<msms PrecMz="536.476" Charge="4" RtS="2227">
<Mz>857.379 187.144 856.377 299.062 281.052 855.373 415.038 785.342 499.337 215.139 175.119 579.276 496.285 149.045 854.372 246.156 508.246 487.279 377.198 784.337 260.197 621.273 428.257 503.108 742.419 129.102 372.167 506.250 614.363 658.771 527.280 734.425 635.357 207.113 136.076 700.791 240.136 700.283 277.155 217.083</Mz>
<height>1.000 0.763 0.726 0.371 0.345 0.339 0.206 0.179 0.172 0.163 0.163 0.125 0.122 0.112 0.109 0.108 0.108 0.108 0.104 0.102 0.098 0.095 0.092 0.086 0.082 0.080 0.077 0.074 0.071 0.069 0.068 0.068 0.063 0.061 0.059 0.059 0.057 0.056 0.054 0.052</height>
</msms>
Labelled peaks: {"175.119": "y1", "246.156": "y2", "377.198": "y3", "579.276": "y5", "372.167": "b3", "658.771": "b12++", "700.283": "b13-H2O++", "207.113": "a2", "136.076": "imm Y", "700.791": "b13-H2O++ isotope"}
Proposed sequence: AYHAM[Oxidation]SSTHEANTM[Oxidation]AMMAR
Confidence: fairly confident
Lower-ranked matches: none
Chemical formula: C85H135N27O30S4
Calculated monoisotopic mass: 2141.8751 Da
Explained intensity: 13%
Backbone bonds with an ion: 6 of 18
Protein match: ESAT-6-like protein EsxH (esxH, P9WNK3)
Location: 68-86
Taxon: Mycobacterium tuberculosis
Neutral mass: 2141.875 Da

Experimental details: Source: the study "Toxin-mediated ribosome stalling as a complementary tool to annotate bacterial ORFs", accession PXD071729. Sample from Mycobacterium tuberculosis H37Rv. Proteins were cut into peptides with trypsin. MS used: Orbitrap Eclipse.